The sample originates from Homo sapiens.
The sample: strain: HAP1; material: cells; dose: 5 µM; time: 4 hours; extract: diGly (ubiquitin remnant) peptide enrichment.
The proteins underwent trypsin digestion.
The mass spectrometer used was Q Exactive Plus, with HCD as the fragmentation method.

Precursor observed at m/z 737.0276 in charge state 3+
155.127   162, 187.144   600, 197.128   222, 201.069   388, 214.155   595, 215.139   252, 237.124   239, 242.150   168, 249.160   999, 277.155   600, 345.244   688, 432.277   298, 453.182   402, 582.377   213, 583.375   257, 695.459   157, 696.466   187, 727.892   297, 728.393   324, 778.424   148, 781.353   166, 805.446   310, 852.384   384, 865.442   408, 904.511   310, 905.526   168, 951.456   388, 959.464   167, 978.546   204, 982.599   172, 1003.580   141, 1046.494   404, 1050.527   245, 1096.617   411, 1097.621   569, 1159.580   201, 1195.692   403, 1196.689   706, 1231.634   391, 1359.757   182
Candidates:
1. TIQEADQDGDSAISFTEFVK(+8.01) | 80%
2. something unlisted | 20%
Measured neutral mass: 2208.061 Da
Annotated peaks:
187.14  a2
215.14  b2
197.13  b2-H2O
978.55  y8
155.13  y1
778.42  y6